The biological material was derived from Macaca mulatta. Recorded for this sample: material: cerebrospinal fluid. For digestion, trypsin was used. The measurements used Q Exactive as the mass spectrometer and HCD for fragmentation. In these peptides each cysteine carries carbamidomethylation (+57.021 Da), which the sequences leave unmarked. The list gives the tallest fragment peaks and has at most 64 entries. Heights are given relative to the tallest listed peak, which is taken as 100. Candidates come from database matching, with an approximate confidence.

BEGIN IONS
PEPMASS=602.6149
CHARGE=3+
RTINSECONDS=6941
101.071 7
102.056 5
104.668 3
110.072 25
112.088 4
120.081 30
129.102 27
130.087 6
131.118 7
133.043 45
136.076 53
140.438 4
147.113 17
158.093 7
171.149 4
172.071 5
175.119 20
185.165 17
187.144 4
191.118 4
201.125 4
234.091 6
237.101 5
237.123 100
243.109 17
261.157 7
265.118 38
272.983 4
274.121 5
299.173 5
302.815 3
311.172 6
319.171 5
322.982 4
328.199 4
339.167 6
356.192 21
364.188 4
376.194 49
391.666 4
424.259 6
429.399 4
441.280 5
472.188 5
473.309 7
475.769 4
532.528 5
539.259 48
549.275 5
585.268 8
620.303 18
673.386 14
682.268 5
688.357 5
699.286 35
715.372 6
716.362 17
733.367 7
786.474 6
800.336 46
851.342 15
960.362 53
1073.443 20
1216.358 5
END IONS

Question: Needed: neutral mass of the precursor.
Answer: 1804.823 Da, i.e. (m/z − 1.00728) × 3.

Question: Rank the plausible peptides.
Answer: TYLGNALICTCYGGSR, 99%

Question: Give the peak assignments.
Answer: 112.088 -> immonium R-NH3, 133.043 -> immonium C(cam), 136.076 -> immonium Y, 158.093 -> y1-NH3, 172.071 -> int GN, 175.119 -> y1, 237.123 -> a2, 243.109 -> int GNA, 265.118 -> b2, 274.121 -> int IC, 299.173 -> int NAL, 319.171 -> y3, 356.192 -> int LGNA, 376.194 -> y4, 391.666 -> y7-H2O^2, 539.259 -> y5, 549.275 -> b5, 620.303 -> b6, 682.268 -> y6-NH3, 699.286 -> y6, 715.372 -> b7-H2O, 716.362 -> b7-NH3, 800.336 -> y7, 960.362 -> y8, 1073.443 -> y9

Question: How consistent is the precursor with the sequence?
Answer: Taking 602.6152 as the calculated m/z, the error equals -0.4 ppm.

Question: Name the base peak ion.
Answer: m/z 237.123: a2, the first 2 residues (TY), charge 1+, minus CO.

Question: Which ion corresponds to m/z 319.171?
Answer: That's y3 at m/z 319.171, in other words the last 3 residues (GSR), charge 1+.